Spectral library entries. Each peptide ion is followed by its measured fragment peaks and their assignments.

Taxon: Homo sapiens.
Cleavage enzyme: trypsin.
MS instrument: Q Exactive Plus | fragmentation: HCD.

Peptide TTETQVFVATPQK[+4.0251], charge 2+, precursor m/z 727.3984
151.138 4 = y1
157.097 11
159.077 4
175.107 27 = a2
185.092 57 = b2-18
195.076 4
203.103 31 = b2
212.103 7 = TQ-18 internal
213.087 10 = TE-18 internal
226.119 16 = PQ internal
230.114 13 = TQ internal
231.097 12 = TE internal
242.151 4
249.160 4
265.117 7
270.109 5
293.114 8
296.125 4
314.135 43 = b3-18
323.135 5
329.182 4 = TQV internal
332.146 24 = b3
341.146 9
376.249 62 = y3
388.186 4
394.160 5
415.183 7 = b4-18
433.193 6 = b4
440.217 4
467.215 5
477.297 21 = y4
489.244 5
495.210 8
506.273 11
530.326 5 = y5-18
543.245 6 = b5-18
548.335 16 = y5
561.253 5 = b5
603.283 4
642.312 4 = b6-18
647.405 14 = y6
660.319 4 = b6
700.342 4
717.368 100
759.422 4
794.472 44 = y7
827.414 5
828.406 11
829.399 5
845.426 34
893.540 25 = y8
922.517 4
958.512 25
989.469 4
1004.562 4 = y9-17
1021.601 12 = y9
1022.591 4
1121.580 15
1122.624 23
1152.541 6
1233.671 4 = y11-18
1250.621 9
1251.666 17
1252.691 7
Est. probability: 0.99

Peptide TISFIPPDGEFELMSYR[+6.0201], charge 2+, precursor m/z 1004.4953
160.743 4
160.855 4
181.139 3 = y1
183.150 2 = IP-28 internal
187.144 27 = a2
187.166 1
201.124 2 = IS internal
207.114 6 = SF-28 internal
211.144 2 = IP internal
215.139 27 = b2
233.165 3
235.108 12 = SF internal
255.207 1
257.084 3
270.146 2
283.203 2
284.161 20 = b3-18
284.199 1
285.078 4
294.181 6
302.172 12 = b3
310.141 2 = PPD internal
320.198 1
330.181 2 = ISF-18 internal
344.201 1 = y2
348.193 4 = ISF internal
386.209 2
401.115 2
403.235 7
404.232 2
408.226 5
413.218 4 = y3-18
421.246 4 = a4
431.230 35 = y3
449.241 11 = b4
496.205 2 = PPDGE internal
521.308 3
526.300 2
534.332 4
544.316 3 = b5-18
675.317 8 = y11^2
676.336 2
714.832 1 = y12-18^2
723.838 57 = y12^2
749.424 2
772.312 2
804.398 2 = y6
886.415 1
951.475 4 = y7
961.505 8
997.411 2
1015.418 3
1016.441 3
1137.536 18 = y9
1252.558 9 = y10
1254.591 2
1349.617 12 = y11
1428.652 5 = y12-18
1429.646 6 = y12-17
1445.714 2
1446.671 100 = y12
1559.763 4 = y13
1560.737 3
1793.864 3 = y15
Est. probability: 0.99

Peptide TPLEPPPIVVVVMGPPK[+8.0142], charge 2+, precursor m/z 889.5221
159.092 10
171.113 20 = a2
173.129 5
175.107 4
181.098 5 = b2-18
183.149 17 = PL-28 internal
187.145 5
189.086 4
195.113 7 = PP internal
199.108 24 = b2
201.123 4
203.104 6
211.145 21 = PL internal
215.140 6 = LE-28 internal
231.098 4
243.134 4 = LE internal
294.182 15 = b3-18
300.121 8
310.142 4
312.192 39 = b3
318.131 5
340.188 20 = PLE internal
349.233 16 = y3
375.172 6
405.257 4
406.258 12 = y4
413.242 15 = a4
423.224 9 = b4-18
437.240 4 = PLEP internal
441.235 54 = b4
504.319 8 = PPPIV internal
506.189 4
537.299 7 = y5
538.290 5 = b5
551.239 5
572.359 11 = y11^2
603.390 8 = PPPIVV internal
618.893 5
619.893 8
620.390 12
620.884 63 = y12^2
636.366 8 = y6
650.313 6
668.418 5
668.920 12
669.411 79 = y13^2
702.454 12
735.442 5 = y7
801.520 8
834.500 11 = y8
850.429 4
871.333 30
892.534 6
932.568 9
933.578 15 = y9
989.592 15
1143.704 24 = y11
1239.767 6
1240.766 27 = y12
1335.828 7
1336.831 16
1337.814 100 = y13
1449.853 4 = y14-17
1466.850 5 = y14
Est. probability: 0.99

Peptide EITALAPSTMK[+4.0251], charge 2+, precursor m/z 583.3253
129.066 7
133.128 4 = y1-18
136.076 8
143.082 12
145.097 14 = TA-28 internal
151.138 6 = y1
155.128 5
157.134 4 = AL-28 internal
161.092 17 = ST-28 internal
169.134 4
170.118 3
171.076 10 = ST-18 internal
171.113 4
173.093 15 = TA internal
173.129 8
185.128 6 = AL internal
187.144 14
189.087 18 = ST internal
197.128 21
201.124 7
215.139 100 = a2
216.099 6
225.123 10 = b2-18
243.134 17 = b2
256.166 3 = ALA internal
268.129 6 = PST-18 internal
271.141 4
282.179 7 = y2
284.160 14 = y5^2
286.140 5 = PST internal
286.177 9 = ITA internal
308.161 18
326.171 29 = b3-18
344.184 5 = b3
347.130 25
349.127 6
351.203 7
379.195 14
383.229 8 = y3
397.209 19 = b4-18
399.184 4
415.221 6 = b4
417.189 6
446.198 8
470.264 5 = y4
549.298 4 = y5-18
566.303 4
567.311 73 = y5
620.338 5 = y6-18
638.349 53 = y6
646.309 6
647.319 6
648.313 4
751.432 36 = y7
761.345 6
762.343 11
822.470 22 = y8
862.387 9
863.394 22
866.469 3 = b9-18
867.475 8
923.517 44 = y9
966.540 5
976.476 12
Est. probability: 0.99

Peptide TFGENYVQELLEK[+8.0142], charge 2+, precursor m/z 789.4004
155.128 7 = y1
159.077 3 = GE-28 internal
171.077 3
176.107 5
177.102 7 = FG-28 internal
185.128 4
187.071 7 = GE internal
187.144 15
205.098 6 = FG internal
215.140 4
221.129 100 = a2
237.124 4
244.094 3 = EN internal
249.124 20 = b2
250.120 5 = NY-28 internal
258.109 5 = QE internal
260.087 10
266.160 6 = y2-18
275.173 7
278.114 4 = NY internal
284.170 6 = y2
286.104 2
288.138 4 = b3-18
301.114 7 = GEN internal
306.144 11 = b3
328.188 3
331.125 4
334.142 4 = FGE internal
346.143 2
354.689 3
356.148 4
357.142 3
371.195 4 = QEL internal
384.151 4
397.254 8 = y3
402.163 7
435.188 3 = b4
436.185 3
452.288 10
464.180 3 = GENY internal
470.251 3
486.311 2
510.338 10 = y4
514.196 3
532.204 4 = b5-17
549.339 20
634.288 3
639.384 9 = y5
678.366 4
695.267 3 = b6-17
712.414 7
749.434 4 = y6-18
750.420 6 = y6-17
767.441 18 = y6
803.326 2
820.347 4
866.511 22 = y7
933.431 4
1029.568 13 = y8
1143.617 15 = y9
1272.663 4 = y10
1312.662 4 = y11-17
1329.679 26 = y11
1350.491 2
Est. probability: 0.99